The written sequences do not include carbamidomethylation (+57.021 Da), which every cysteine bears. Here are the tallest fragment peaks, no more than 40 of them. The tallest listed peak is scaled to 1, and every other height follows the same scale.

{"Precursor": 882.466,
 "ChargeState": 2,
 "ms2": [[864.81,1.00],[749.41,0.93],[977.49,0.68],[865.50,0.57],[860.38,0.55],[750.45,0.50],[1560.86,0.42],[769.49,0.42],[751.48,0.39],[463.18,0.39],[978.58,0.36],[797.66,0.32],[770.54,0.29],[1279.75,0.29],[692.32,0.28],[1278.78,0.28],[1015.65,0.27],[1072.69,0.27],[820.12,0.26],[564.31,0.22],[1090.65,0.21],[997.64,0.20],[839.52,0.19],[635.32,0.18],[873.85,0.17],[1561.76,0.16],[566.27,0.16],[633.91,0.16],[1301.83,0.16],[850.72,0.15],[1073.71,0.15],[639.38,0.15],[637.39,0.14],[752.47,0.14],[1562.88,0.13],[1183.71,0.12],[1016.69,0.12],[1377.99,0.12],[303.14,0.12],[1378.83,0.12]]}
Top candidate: TSVVVSTLVEGGATCVGK (confidence 99%)
Molecular formula: C74H130N20O27S; Theoretical neutral mass: 1762.9135 Da; Explained intensity: 56%; Bonds covered: 10 of 17
Ions assigned: 303.14: y3 | 463.18: y4 | 564.31: y5 | 635.32: y6 | 692.32: y7 | 749.41: y8 | 750.45: y8 isotope | 769.49: b8-18 | 977.49: y10 | 978.58: y10 isotope | 997.64: b10-18 | 1015.65: b10 | 1016.69: b10 isotope | 1072.69: b11 | 1073.71: b11 isotope | 1090.65: y11 | 1278.78: y13 | 1279.75: y13 isotope | 1301.83: b14 | 1560.86: b16 | 1561.76: b16 isotope

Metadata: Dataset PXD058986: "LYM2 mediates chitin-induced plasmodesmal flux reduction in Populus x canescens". organism=Populus tremula x Populus alba. Sample details: strain: INRA 717-1B4; material: leaf; extract: chitin bead affinity pull-down, SDS-PAGE gel slice in-gel tryptic digest. Enzyme used for proteolysis: trypsin. Instrument for these spectra: LTQ Orbitrap Velos. Low-resolution MS/MS; allow 0.5 m/z on fragment masses.